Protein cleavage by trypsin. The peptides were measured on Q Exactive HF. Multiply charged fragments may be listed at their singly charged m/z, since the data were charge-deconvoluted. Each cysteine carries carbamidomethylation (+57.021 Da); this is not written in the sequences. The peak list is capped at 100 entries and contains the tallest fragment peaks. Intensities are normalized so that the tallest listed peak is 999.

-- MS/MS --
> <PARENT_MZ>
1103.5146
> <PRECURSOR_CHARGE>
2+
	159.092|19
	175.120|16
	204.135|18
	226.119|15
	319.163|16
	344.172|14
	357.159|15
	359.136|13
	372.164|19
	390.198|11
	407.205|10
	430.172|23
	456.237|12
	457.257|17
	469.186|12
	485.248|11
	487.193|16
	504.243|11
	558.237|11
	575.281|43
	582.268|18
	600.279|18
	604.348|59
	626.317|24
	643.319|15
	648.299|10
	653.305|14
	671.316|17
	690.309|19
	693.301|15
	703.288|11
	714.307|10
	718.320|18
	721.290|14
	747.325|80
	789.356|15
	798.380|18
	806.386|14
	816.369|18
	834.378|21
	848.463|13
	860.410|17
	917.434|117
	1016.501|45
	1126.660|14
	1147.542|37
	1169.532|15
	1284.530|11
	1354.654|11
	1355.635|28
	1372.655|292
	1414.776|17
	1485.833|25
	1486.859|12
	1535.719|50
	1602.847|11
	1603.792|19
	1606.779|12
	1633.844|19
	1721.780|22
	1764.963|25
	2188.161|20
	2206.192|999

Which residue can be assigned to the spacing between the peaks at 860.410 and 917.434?
It works out to 57.024, which fits glycine (G) (residue mass 57.021).

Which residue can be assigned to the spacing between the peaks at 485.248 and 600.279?
Delta = 115.031; match: aspartate (D) (residue mass 115.027).

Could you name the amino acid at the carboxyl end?
Lysine, written K.

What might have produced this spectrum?
1. IGAGWDAYPQMVGIGDANADGK (confidence 0.99)

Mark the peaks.
1372.655 = y14 | 917.434 = y10 | 747.325 = y8 | 1535.719 = y15 | 1016.501 = y11 | 575.281 = y6 | 1147.542 = y12 | 1355.635 = y14-NH3 | 430.172 = int(AGWD) | 1721.780 = y17 | 834.378 = b8 | 159.092 = W immonium | 690.309 = y7 | 372.164 = int(GAGW) | 582.268 = b6-H2O | 816.369 = b8-H2O | 204.135 = y2 | 600.279 = b6 | 860.410 = y9 | 671.316 = b7 | 457.257 = a5 | 319.163 = y3 | 357.159 = int(PQM) | 643.319 = a7 | 806.386 = a8 | 653.305 = b7-H2O | 359.136 = int(GWD) | 485.248 = b5 | 390.198 = y4 | 504.243 = y5 | 1354.654 = y14-H2O

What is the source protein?
VCBS repeat-containing protein (SRIMR7_07500, A0ABY3YVY3), residues 684 to 705.

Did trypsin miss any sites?
Missed cleavages: none.

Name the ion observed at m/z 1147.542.
m/z 1147.542 = y12; the last 12 residues (MVGIGDANADGK), charge 1+.